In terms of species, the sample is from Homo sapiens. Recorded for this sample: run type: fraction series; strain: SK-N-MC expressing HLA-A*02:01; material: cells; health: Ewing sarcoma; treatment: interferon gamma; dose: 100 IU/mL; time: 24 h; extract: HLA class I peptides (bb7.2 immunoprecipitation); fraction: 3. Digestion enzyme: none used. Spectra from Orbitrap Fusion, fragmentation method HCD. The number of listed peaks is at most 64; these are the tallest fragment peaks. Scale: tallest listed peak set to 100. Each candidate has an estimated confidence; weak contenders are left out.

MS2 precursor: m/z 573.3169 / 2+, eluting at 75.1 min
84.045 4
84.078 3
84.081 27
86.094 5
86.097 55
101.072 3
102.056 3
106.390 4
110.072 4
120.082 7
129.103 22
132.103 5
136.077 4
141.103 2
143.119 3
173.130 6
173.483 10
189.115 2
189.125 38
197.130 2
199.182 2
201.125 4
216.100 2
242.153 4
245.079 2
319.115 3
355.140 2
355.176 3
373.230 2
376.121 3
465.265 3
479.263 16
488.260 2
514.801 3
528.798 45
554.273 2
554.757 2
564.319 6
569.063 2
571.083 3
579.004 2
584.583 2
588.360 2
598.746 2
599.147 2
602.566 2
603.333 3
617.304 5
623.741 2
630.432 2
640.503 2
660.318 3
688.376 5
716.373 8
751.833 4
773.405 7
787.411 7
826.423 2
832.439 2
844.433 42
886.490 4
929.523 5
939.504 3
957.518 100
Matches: {"KLMDEVAGIVA": 0.99}
Formula: C50H88N12O16S
Share of listed intensity explained: 73%
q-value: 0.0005
Source protein: Cytosolic acyl coenzyme A thioester hydrolase (ACOT7, O00154)
Organism: Homo sapiens
Observed mass: 1144.619 Da
Identified fragments: 189.13 is y2 +VA, 773.41 is y8, 373.23 is b3 +KLM, 488.26 is b4 +D, 617.30 is b5 +E, 716.37 is b6 +V, 787.41 is b7 +A, 844.43 is b8 +G, 957.52 is b9 +I, 479.26 is b9 2+, 528.80 is b10 2+ +V, 826.42 is b8-H2O, 939.50 is b9-H2O, 688.38 is a6, 929.52 is a9, 564.32 is prec-H2O 2+, 242.15 is int AGI, 245.08 is int DE, 376.12 is int MDE, 84.05 is Imm-E-H2O, 84.08 is Imm-K-NH3, 86.10 is Imm-L/I, 102.06 is Imm-E